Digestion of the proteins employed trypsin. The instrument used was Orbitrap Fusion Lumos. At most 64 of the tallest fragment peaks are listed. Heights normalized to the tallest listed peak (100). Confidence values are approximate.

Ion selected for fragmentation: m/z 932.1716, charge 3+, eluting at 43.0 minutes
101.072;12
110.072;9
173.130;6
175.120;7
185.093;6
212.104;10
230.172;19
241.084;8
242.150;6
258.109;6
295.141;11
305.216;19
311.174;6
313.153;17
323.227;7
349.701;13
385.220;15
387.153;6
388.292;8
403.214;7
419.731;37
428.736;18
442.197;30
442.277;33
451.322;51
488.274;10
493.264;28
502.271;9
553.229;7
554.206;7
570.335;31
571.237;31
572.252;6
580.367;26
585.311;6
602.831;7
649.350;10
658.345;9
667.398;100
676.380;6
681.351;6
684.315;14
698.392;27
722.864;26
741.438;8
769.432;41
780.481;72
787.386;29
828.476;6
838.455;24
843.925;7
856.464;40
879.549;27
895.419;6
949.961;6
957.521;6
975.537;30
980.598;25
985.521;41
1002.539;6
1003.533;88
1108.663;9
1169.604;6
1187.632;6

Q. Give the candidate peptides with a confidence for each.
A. [+304.2071]-HQQASFPSQEELQTVISEK[+304.2071] (0.99)

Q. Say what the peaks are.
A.
| m/z | ion |
|---|---|
| 451.322 | y1 |
| 580.367 | y2 |
| 667.398 | y3 |
| 780.481 | y4 |
| 879.549 | y5 |
| 980.598 | y6 |
| 1108.663 | y7 |
| 442.277 | b1 |
| 570.335 | b2 |
| 698.392 | b3 |
| 349.701 | b3^2+ |
| 769.432 | b4 |
| 385.220 | b4^2+ |
| 856.464 | b5 |
| 428.736 | b5^2+ |
| 1003.533 | b6 |
| 502.271 | b6^2+ |
| 658.345 | b9^2+ |
| 722.864 | b10^2+ |
| 787.386 | b11^2+ |
| 843.925 | b12^2+ |
| 838.455 | b5-18 |
| 419.731 | b5-18^2+ |
| 985.521 | b6-18 |
| 493.264 | b6-18^2+ |
| 1169.604 | b8-18 |
| 585.311 | b8-18^2+ |
| 949.961 | b14-17^2+ |
| 741.438 | a4 |
| 975.537 | a6 |
| 185.093 | internal PS |
| 242.150 | internal LQ |
| 258.109 | internal QE |
| 295.141 | internal PSQ-18 |
| 313.153 | internal PSQ |
| 387.153 | internal QEE |
| 442.197 | internal PSQE |
| 571.237 | internal PSQEE |
| 101.072 | imm(Q) |
| 110.072 | imm(H) |
| 305.216 | cleaved tag |

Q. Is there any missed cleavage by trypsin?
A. There are none.

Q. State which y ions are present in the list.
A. y1, y2, y3, y4, y5, y6 and y7.

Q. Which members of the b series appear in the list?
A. b1, b2, b3, b4, b5, b6, b9, b10, b11 and b12.

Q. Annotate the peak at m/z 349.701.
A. mz=349.701; ion=b3^2+; description=the first 3 residues (HQQ), charge 2+